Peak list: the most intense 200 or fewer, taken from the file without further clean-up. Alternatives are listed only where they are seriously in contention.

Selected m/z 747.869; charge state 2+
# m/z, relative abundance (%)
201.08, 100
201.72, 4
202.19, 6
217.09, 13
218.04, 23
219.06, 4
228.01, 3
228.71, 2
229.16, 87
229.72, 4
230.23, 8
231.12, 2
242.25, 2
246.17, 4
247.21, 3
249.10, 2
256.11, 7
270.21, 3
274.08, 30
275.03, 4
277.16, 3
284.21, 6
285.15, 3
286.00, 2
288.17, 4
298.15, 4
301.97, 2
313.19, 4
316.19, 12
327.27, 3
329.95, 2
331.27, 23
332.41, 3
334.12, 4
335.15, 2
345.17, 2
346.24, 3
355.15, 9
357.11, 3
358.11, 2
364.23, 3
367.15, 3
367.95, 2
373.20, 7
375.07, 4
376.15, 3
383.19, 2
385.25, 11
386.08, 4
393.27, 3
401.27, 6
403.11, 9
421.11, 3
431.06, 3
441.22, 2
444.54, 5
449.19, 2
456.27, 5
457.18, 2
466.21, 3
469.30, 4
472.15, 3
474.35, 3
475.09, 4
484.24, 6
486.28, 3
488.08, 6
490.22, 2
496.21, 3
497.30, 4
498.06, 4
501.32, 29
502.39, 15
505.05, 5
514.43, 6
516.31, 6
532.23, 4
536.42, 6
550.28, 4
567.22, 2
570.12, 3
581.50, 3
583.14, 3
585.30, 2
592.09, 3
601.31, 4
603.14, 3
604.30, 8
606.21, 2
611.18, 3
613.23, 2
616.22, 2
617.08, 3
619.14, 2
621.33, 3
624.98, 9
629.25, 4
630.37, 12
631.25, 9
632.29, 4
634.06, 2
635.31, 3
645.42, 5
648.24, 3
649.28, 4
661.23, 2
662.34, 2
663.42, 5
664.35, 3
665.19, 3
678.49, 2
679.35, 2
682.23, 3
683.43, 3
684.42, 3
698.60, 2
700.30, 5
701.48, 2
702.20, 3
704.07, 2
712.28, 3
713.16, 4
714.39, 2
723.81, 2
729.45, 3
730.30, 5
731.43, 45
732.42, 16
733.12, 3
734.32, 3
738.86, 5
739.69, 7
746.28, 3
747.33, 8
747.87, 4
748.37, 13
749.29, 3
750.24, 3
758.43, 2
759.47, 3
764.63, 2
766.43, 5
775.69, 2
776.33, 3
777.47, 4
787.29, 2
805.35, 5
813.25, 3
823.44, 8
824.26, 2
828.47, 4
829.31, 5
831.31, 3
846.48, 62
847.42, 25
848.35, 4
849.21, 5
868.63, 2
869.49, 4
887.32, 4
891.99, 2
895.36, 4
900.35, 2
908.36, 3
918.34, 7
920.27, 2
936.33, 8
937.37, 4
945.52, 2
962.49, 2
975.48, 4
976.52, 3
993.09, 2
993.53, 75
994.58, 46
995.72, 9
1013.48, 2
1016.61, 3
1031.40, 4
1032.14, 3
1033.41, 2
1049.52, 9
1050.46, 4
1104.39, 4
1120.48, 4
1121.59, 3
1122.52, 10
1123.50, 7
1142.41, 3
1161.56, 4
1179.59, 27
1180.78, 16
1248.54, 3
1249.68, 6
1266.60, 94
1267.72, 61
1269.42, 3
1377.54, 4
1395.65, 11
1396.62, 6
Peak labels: 201.08 (a2) | 1266.60 (y12) | 229.16 (b2) | 993.53 (y9) | 846.48 (y8) | 1267.72 (y12+i) | 994.58 (y9+i) | 731.43 (y7) | 501.32 (y5) | 1179.59 (y11) | 847.42 (y8+i) | 331.27 (y3) | 218.04 (y2) | 1180.78 (y11+i) | 732.42 (y7+i) | 316.19 (b3) | 630.37 (y6) | 1395.65 (y13) | 1122.52 (y10) | 624.98 (y12-18^2) | 355.15 (b4-18) | 1123.50 (y10+i) | 373.20 (b4) | 1396.62 (y13+i) | 298.15 (b3-18) | 828.47 (y8-18) | 288.17 (a3) | 975.48 (y9-18) | 649.28 (b6) | 1161.56 (y11-18) | 621.33 (a6) | 1033.41 (b10-18) | 345.17 (a4)
Peptide: VESGEFDTEGLLAK (secure)
Modifications: none
Formula: C65H103N15O25
Intensity explained: 56%
Bonds covered: 11 of 13
Stretches of unproven order: G10-L11, A13-K14

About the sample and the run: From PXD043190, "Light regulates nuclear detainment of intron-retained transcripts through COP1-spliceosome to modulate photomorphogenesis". The sample analysed here came from Arabidopsis thaliana. Experimental condition: genotype: DCS6 overexpression (YFP tag); treatment: immunoprecipitation bait DCS6 (YFP tag). For digestion, trypsin was used. Tandem mass spectra were obtained on Orbitrap Fusion by means of HCD fragmentation. Fragment m/z values are accurate only to about 0.5.